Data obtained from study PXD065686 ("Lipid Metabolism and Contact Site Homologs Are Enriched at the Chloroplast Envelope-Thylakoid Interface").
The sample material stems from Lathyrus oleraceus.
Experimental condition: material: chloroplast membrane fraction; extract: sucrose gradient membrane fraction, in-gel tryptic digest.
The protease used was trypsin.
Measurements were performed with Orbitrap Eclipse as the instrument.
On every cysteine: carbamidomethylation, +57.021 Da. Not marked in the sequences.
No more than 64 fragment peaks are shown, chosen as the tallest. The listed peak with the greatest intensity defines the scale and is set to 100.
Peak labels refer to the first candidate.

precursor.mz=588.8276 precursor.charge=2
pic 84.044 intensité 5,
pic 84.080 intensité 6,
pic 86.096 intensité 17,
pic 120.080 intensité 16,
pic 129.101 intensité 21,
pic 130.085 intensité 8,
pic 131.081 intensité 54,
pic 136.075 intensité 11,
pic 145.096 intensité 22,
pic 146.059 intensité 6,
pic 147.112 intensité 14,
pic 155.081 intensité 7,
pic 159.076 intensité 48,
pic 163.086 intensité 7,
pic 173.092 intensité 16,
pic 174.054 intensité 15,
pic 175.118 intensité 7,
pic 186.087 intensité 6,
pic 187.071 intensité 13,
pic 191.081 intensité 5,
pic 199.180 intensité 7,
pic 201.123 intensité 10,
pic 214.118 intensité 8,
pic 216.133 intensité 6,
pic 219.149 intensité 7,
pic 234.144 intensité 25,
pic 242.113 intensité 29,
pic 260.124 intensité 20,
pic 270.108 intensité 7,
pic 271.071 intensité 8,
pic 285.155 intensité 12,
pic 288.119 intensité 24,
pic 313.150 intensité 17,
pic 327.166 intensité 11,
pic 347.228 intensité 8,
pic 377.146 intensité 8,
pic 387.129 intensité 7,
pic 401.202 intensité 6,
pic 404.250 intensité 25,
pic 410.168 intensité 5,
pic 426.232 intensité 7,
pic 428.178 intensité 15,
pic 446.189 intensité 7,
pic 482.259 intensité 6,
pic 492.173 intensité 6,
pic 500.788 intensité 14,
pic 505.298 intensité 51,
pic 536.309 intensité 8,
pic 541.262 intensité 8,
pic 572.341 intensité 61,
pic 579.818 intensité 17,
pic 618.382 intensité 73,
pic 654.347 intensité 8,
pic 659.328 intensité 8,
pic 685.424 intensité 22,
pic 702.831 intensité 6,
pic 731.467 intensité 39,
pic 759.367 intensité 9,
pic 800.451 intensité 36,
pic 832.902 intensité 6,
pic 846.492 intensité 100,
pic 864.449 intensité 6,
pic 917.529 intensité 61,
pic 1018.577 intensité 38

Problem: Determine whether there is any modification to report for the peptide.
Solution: None to report.

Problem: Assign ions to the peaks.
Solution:
84.08	imm K-NH3
86.10	imm L/I
129.10	y1-H2O
130.09	y1-NH3
131.08	a2
145.10	int. AT-CO
147.11	y1
155.08	int. AT-H2O
159.08	b2
173.09	int. AT
187.07	int. AD
201.12	int. LS
216.13	y2-H2O
234.14	y2
242.11	b3-H2O
260.12	b3
270.11	int. TAD-H2O
288.12	int. TAD
313.15	b4-H2O
347.23	y3
401.20	int. TADI
404.25	y4
428.18	b5-H2O
446.19	b5
500.79	y10-H2O 2+
505.30	y5
536.31	y11-H2O 2+
541.26	b6-H2O
579.82	precursor-H2O 2+
618.38	y6
654.35	b7-H2O
731.47	y7
846.49	y8
917.53	y9
1018.58	y10

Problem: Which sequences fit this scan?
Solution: SATADILTGLSK, probability 0.99

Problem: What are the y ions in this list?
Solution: y1, y2, y3, y4, y5, y6, y7, y8, y9 and y10.